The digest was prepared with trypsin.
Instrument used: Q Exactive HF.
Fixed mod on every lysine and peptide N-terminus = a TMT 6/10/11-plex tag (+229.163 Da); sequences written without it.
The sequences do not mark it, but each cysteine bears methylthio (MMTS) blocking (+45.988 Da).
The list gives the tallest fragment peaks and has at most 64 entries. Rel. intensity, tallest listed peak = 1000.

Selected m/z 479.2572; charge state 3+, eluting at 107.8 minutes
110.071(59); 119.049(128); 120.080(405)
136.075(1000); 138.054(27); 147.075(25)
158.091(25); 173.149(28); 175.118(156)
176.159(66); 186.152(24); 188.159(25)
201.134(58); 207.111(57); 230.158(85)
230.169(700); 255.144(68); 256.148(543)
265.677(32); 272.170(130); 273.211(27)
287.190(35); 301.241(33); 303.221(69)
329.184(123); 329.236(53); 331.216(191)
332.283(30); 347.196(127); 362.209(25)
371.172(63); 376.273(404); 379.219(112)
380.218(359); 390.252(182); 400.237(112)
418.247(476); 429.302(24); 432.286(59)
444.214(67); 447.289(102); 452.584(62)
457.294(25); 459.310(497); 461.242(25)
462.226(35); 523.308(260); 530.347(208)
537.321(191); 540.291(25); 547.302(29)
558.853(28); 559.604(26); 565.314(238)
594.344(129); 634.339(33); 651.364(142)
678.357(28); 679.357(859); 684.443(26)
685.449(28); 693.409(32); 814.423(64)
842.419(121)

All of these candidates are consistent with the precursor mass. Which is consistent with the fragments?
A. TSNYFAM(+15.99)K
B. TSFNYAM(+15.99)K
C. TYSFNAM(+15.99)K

B
Number of matched b and y ions: 6 for A, 8 for B and 5 for C.

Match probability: 99%
Interpreted peaks: 376.27 (y1) | 523.31 (y2) | 594.34 (y3) | 331.22 (b1) | 418.25 (b2) | 565.31 (b3) | 679.36 (b4) | 842.42 (b5) | 459.31 (y2-CH4SO) | 530.35 (y3-CH4SO) | 693.41 (y4-CH4SO) | 400.24 (b2-H2O) | 547.30 (b3-H2O) | 303.22 (a1) | 390.25 (a2) | 537.32 (a3) | 651.36 (a4) | 814.42 (a5) | 120.08 (immonium F) | 136.08 (immonium Y) | 230.17 (cleaved tag)